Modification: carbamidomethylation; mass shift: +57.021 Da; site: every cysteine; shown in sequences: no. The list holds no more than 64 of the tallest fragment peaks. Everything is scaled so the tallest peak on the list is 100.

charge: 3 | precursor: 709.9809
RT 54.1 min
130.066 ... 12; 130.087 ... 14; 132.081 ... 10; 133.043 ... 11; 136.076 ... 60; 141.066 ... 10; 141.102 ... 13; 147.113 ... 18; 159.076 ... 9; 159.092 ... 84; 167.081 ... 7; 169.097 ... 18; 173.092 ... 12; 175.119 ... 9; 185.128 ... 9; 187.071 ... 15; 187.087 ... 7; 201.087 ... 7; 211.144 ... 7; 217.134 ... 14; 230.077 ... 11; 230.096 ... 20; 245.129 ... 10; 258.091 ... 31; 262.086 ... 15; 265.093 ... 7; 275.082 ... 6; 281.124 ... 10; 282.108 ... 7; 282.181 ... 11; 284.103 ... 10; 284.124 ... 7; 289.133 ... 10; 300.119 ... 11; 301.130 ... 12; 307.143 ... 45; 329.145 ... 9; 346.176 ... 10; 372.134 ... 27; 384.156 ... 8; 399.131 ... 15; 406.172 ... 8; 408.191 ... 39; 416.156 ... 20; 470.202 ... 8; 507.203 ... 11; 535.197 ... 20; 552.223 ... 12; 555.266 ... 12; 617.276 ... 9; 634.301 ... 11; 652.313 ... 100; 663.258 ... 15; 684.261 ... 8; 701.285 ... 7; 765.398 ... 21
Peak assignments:
- 147.113: y1
- 307.143: y2
- 408.191: y3
- 555.266: y4
- 652.313: y5
- 765.398: y6
- 187.071: b2
- 701.285: b6
- 130.087: y1-NH3
- 289.133: y2-H2O
- 634.301: y5-H2O
- 684.261: b6-NH3
- 159.076: a2
- 211.144: internal LP
- 217.134: internal PF-CO
- 230.077: internal ND
- 230.096: internal PC-CO
- 245.129: internal PF
- 258.091: internal PC
- 262.086: internal TC
- 275.082: internal CN
- 301.130: internal WN
- 329.145: internal NDV
- 346.176: internal PFT
- 372.134: internal PCN
- 406.172: internal NYQ
- 416.156: internal WND
- 535.197: internal PCNY
- 663.258: internal PCNYQ
- 133.043: C(cam) immonium
- 136.076: Y immonium
- 159.092: W immonium
Rank 1: GEWNDVPCNYQLPFTCK
Confidence: almost certain
Also possible: nothing close
Modified residues: only the fixed ones; Chemical formula: C94H134N24O29S2; Theoretical neutral mass: 2126.9190 Da; Mass error: +0.9 ppm; Intensity explained: 74%; Backbone bonds with an ion: 8 of 16; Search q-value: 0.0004; Protein: Aggrecan core protein (ACAN, F7C3C6); Position in protein: 2560-2576; Precursor neutral mass: 2126.921 Da

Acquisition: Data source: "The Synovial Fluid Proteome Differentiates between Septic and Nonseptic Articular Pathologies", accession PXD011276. Source organism: Equus caballus. Conditions of this sample: material: synovial fluid; health: osteoarthritis; extract: ProteoMiner low-abundance protein enrichment, on-bead tryptic digest. Proteins were digested with trypsin. MS instrument: Q Exactive.